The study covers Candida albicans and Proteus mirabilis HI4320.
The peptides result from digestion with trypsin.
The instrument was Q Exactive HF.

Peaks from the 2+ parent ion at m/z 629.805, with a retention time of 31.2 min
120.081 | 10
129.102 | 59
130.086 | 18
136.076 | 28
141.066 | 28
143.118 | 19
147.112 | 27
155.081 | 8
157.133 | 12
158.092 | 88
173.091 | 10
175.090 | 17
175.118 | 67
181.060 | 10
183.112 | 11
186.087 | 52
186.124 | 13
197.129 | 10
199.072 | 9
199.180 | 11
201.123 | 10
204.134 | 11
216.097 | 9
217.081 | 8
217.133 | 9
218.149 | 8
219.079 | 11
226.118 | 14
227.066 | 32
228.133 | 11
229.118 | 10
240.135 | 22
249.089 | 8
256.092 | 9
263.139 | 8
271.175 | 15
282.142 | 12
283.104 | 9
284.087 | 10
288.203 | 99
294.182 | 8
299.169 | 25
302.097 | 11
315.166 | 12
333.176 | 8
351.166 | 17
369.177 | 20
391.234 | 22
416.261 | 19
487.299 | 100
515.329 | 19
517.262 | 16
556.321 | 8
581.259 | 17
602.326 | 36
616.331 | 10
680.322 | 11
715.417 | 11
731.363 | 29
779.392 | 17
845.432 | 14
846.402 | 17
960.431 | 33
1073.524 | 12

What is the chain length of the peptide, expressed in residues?
Peptide length = 12 residues.

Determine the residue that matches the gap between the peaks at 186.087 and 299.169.
Gap of 113.082 observed, consistent with residue mass 113.084 for leucine or isoleucine (L/I).

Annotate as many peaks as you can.
ion	m/z
y(5)	487.299
y(2)	288.203
a(2)	158.092
y(1)	175.118
b(2)	186.087
y(6)	602.326
y(9)	960.431
y(7)	731.363
b(3)	299.169
y(4)	416.261
y(8)	846.402
a(3)	271.175
y(10)	1073.524
b(3)-NH3	282.142
internal-LN	228.133

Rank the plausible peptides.
#1 NALNDEN[Deamidated]AGAIR - 99%

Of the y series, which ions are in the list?
y1, y2, y4, y5, y6, y7, y8, y9 and y10.

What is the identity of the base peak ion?
m/z 487.299 is labelled y(5), which refers to the last 5 residues (AGAIR), charge 1+.

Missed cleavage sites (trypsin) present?
None.

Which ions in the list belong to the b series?
b2 and b3.